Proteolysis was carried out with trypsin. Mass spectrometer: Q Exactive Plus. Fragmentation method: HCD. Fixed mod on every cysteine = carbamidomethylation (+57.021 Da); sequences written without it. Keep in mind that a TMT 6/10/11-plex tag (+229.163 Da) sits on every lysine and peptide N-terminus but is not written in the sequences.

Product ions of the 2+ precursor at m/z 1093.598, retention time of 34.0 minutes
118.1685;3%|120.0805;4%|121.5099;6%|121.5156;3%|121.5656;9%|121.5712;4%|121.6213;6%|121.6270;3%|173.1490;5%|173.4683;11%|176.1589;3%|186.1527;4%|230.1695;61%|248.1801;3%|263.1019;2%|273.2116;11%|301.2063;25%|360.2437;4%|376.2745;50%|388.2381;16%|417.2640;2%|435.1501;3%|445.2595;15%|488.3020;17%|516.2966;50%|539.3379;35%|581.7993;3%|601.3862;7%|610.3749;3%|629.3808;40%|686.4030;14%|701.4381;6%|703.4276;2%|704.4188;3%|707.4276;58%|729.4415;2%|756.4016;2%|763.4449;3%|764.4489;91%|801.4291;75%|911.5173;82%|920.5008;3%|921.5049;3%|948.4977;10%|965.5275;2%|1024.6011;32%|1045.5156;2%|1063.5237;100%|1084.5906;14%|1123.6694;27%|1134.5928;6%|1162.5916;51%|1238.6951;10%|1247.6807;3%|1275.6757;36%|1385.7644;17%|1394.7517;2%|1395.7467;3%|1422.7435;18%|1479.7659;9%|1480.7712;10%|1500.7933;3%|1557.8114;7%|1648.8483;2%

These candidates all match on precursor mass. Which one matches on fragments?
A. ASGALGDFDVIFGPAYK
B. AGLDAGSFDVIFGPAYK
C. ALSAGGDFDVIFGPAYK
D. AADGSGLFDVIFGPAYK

Best fit: A
Matching b and y ions: 25 for A, 18 for B, 22 for C and 18 for D.

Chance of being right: 0.99
What each peak is:
1063.52 → b9
764.45 → y5
911.52 → y6
801.43 → b7
230.17 → cleaved tag
707.43 → y4
1162.59 → b10
376.27 → y1
516.30 → b4
629.38 → b5
1275.68 → b11
539.34 → y2
1024.60 → y7
1123.67 → y8
301.21 → b1
1422.74 → b12
488.30 → a4
1385.76 → y10
388.24 → b2
445.26 → b3
1084.59 → precursor-H2O^2+
686.40 → b6
273.21 → a1
948.50 → b8
1480.77 → b13 isotope
1238.70 → y9
1479.77 → b13
601.39 → a5
1557.81 → y12
1134.59 → a10
360.24 → a2
120.08 → imm F
435.15 → internal GDFD
1247.68 → a11
610.37 → y3
921.50 → a8 isotope
920.50 → a8
1395.75 → a12 isotope
1500.79 → y11
1394.75 → a12
1045.52 → b9-H2O
417.26 → a3
263.10 → internal DF